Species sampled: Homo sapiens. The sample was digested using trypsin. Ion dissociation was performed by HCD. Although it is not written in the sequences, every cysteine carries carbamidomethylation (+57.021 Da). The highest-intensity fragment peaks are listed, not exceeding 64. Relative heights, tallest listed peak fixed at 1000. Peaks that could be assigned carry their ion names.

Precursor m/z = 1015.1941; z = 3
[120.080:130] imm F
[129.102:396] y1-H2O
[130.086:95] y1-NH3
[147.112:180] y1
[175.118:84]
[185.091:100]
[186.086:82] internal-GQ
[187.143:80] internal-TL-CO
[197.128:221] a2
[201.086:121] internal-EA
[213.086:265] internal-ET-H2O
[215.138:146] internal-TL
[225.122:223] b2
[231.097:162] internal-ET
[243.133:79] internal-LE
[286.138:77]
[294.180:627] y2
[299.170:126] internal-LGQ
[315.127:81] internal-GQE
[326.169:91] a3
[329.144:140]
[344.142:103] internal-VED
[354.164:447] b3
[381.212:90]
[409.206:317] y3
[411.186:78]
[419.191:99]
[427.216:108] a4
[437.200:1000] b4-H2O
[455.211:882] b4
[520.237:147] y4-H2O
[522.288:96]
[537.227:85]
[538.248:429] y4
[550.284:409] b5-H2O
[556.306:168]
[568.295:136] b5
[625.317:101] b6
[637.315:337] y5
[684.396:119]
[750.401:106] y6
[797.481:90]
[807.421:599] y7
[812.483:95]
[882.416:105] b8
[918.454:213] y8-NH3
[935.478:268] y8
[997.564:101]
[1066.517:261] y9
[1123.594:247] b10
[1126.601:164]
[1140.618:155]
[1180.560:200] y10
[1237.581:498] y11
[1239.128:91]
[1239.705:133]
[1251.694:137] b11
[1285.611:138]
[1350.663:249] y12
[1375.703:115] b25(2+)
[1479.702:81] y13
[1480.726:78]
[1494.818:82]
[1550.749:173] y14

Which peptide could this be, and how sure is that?
(-17.03)-QLETLGQEKLKLEAELGNMQGLVEDFK
Match confidence: near certain, 99%
Alternatives: none found

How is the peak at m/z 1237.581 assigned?
m/z 1237.581 = y11; the last 11 residues (GNMQGLVEDFK), charge 1+.

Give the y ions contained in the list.
y1, y2, y3, y4, y5, y6, y7, y8, y9, y10, y11, y12, y13 and y14.

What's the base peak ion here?
The ion at m/z 437.200 is b4-H2O, corresponding to the first 4 residues (QLET), charge 1+ after loss of water.

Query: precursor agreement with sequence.
Computed m/z 1015.1934, giving +0.7 ppm error.